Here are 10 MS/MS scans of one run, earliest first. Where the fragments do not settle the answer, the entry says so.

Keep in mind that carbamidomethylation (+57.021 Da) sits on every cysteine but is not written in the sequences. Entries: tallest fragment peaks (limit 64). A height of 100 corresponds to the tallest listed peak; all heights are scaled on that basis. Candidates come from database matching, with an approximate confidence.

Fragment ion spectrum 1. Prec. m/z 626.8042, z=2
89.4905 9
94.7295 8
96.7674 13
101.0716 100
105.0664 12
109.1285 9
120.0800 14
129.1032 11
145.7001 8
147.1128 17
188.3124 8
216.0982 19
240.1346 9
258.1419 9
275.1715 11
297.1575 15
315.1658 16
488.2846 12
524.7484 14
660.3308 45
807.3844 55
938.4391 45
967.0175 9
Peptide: VSQMFGDNVQK (confidence 0.99)
Modifications: none; Molecular formula: C53H85N15O18S
Fragment matches: {"imm(Q)": 101.0716, "y8": 938.4391, "y6": 660.3308, "int SQ": 216.0982, "y1": 147.1128, "b3": 315.1658, "b3-H2O": 297.1575, "y9-H2O 2+": 524.7484, "imm(F)": 120.0800, "y4": 488.2846, "y1-H2O": 129.1032, "y2": 275.1715, "y2-NH3": 258.1419}

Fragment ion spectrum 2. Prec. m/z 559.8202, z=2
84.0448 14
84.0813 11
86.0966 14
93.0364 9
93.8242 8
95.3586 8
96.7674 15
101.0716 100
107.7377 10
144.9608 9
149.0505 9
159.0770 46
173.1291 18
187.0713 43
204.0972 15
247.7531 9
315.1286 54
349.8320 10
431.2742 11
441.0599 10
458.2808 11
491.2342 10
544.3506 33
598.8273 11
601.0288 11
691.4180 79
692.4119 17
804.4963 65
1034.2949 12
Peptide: DAQLFIQRK (confidence 0.99)
Modifications: none; Molecular formula: C50H83N15O14
Fragment matches: {"imm(Q)": 101.0716, "y5": 691.4180, "y6": 804.4963, "b3": 315.1286, "a2": 159.0770, "b2": 187.0713, "y4": 544.3506, "imm(Q-NH3)": 84.0448, "imm(L/I)": 86.0966, "y3": 431.2742, "imm(K-NH3)": 84.0813, "y7-NH3 2+": 458.2808}

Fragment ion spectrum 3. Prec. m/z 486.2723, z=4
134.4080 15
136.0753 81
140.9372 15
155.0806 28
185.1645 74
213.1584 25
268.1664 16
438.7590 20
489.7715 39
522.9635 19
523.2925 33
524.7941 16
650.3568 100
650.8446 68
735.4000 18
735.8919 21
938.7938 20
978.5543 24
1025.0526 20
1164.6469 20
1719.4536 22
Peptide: VIYPGLPSHPQHELAKR (confidence 0.90)
Modifications: none; Molecular formula: C89H140N26O23
Fragment matches: {"y11 2+": 650.3568, "imm(Y)": 136.0753, "a2": 185.1645, "y8 2+": 489.7715, "int PG": 155.0806, "b2": 213.1584, "y8": 978.5543, "y14 3+": 522.9635, "y13 2+": 735.4000, "int PGL": 268.1664}

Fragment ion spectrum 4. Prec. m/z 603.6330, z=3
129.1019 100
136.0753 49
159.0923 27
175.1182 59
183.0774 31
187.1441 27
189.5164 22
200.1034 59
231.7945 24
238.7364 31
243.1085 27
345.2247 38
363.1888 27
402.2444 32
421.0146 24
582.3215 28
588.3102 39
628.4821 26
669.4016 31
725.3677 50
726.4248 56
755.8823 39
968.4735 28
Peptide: AQVHEYLGWHADNIR (confidence 0.90)
Modifications: none; Molecular formula: C81H117N25O23
Fragment matches: {"y1": 175.1182, "b2": 200.1034, "y6": 725.3677, "imm(Y)": 136.0753, "y5": 588.3102, "y3": 402.2444, "b2-NH3": 183.0774, "y8": 968.4735, "y6 2+": 363.1888, "imm(W)": 159.0923}

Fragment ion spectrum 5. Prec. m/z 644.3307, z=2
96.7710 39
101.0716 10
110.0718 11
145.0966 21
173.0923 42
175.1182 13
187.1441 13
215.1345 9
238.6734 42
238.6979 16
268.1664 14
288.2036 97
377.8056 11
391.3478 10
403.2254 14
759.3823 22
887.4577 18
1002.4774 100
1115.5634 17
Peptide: ATIDQNLEDLR (confidence 0.99)
Modifications: none; Molecular formula: C53H90N16O21
Fragment matches: {"y8": 1002.4774, "y2": 288.2036, "b2": 173.0923, "a2": 145.0966, "y7": 887.4577, "y9": 1115.5634, "b3-H2O": 268.1664, "y3": 403.2254, "y1": 175.1182, "imm(Q)": 101.0716}

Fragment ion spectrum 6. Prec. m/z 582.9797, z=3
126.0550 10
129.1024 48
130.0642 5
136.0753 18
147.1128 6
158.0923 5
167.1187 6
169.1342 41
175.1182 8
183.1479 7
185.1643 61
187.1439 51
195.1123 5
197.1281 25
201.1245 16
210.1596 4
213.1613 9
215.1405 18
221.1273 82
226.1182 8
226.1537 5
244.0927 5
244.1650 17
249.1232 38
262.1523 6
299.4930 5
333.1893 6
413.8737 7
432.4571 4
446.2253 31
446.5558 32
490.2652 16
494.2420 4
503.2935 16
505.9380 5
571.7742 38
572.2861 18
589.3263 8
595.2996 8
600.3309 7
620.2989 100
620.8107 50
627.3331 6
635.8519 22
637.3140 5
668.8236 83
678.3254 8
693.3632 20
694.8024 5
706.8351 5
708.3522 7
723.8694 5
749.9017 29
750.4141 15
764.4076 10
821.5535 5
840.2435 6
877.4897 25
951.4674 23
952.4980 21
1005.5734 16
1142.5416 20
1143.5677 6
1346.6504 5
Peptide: TFLDAGHKLNFAVASR (confidence 0.99)
Modifications: none; Molecular formula: C79H123N23O22
Fragment matches: {"a2": 221.1273, "b2": 249.1232, "y14 2+": 749.9017, "y8": 877.4897, "y12 2+": 635.8519, "y13 2+": 693.3632, "y9": 1005.5734, "y5": 503.2935, "y7": 764.4076, "y1": 175.1182, "y11 2+": 600.3309, "y2": 262.1523, "y3": 333.1893, "y12-NH3 2+": 627.3331, "y1-NH3": 158.0923, "int DAG": 244.0927}

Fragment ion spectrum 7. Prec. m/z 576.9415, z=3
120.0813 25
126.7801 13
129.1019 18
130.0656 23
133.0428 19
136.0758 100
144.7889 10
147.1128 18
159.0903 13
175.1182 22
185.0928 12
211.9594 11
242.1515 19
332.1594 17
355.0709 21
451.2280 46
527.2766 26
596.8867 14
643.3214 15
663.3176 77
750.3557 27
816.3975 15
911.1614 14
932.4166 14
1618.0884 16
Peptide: LQLAMVCYSPDFER (confidence 0.90)
Modifications: only the fixed ones; Molecular formula: C76H117N19O23S2
Fragment matches: {"imm(Y)": 136.0758, "y5": 663.3176, "y3": 451.2280, "y6": 750.3557, "imm(F)": 120.0813, "y1": 175.1182, "imm(C(cam))": 133.0428, "b2": 242.1515, "y5 2+": 332.1594, "b7": 816.3975, "int SP": 185.0928}

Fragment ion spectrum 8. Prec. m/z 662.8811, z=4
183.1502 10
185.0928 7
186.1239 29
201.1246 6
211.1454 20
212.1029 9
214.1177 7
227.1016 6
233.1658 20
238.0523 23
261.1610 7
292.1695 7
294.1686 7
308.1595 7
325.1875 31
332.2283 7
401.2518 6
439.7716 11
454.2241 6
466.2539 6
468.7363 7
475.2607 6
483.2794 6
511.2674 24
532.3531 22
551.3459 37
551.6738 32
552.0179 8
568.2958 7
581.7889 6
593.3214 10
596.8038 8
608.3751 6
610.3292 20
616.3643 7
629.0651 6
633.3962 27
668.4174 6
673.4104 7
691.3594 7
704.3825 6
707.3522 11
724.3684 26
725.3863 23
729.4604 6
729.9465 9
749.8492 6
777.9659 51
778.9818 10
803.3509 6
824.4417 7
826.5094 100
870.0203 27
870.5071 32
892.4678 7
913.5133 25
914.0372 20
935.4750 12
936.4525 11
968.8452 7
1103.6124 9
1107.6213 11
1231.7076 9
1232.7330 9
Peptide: NPLWVNVSSPPLLKDELLTSLGKK (confidence 0.99)
Modifications: none; Molecular formula: C122H202N30O35
Fragment matches: {"y15 2+": 826.5094, "y14 2+": 777.9659, "y15 3+": 551.3459, "b3": 325.1875, "int GK": 186.1239, "y16 2+": 870.0203, "y6": 633.3962, "b6": 724.3684, "b4": 511.2674, "y5": 532.3531, "b5": 610.3292, "int PL": 211.1454, "b6-NH3": 707.3522, "int PL-CO": 183.1502, "y10": 1103.6124, "b2": 212.1029, "y11": 1231.7076, "b8-H2O": 892.4678, "y3": 332.2283, "b3-NH3": 308.1595, "int VN": 214.1177, "y11 2+": 616.3643, "int SP": 185.0928, "y13 2+": 729.4604, "int SL": 201.1246}

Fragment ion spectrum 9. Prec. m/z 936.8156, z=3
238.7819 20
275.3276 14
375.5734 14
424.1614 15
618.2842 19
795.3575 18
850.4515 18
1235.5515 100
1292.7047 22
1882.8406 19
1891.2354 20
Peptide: LPIPDSQVLTIDPALPVEDAAEDYAR (confidence 0.60)
Fragment matches: {"y11": 1235.5515, "b12": 1292.7047, "y11 2+": 618.2842, "b8": 850.4515, "y7": 795.3575}

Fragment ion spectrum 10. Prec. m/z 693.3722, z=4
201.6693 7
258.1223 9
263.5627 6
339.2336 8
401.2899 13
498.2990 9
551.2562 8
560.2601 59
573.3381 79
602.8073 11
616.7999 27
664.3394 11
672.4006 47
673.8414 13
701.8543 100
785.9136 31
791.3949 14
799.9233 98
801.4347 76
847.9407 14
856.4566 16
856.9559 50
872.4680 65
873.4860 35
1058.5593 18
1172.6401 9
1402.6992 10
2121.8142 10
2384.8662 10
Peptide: QRGPDEEHLGILGPVIWAEVGDIIR via the M+1 peak (confidence 0.90)
Modifications: none; Molecular formula: C124H197N35O37
Fragment matches: {"b13 2+": 701.8543, "b15 2+": 799.9233, "y5": 573.3381, "y7": 801.4347, "y8": 872.4680, "b10 2+": 560.2601, "b16 2+ 13C": 856.9559, "y6": 672.4006, "b11 2+": 616.7999, "y9": 1058.5593, "b16 2+": 856.4566, "b15-NH3 2+": 791.3949, "b16-NH3 2+": 847.9407, "y3": 401.2899, "b12-H2O 2+": 664.3394, "b13": 1402.6992, "y4-H2O": 498.2990, "int WA": 258.1223, "b10-H2O 2+": 551.2562}

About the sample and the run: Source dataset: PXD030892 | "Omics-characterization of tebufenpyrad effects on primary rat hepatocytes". This one is from Rattus norvegicus. The study examines how the pesticide and mitochondrial complex I inhibitor tebufenpyrad affects liver cells using proteomics. Primary rat hepatocytes were exposed for 24 hours to tebufenpyrad or a DMSO solvent control in triplicate, and both cell lysates and culture media (secretome) were analysed. The sample: treatment: vehicle (DMSO); dose: 0 µM (1% DMSO); time: 24 h. enzyme=trypsin. Data acquired on Q Exactive.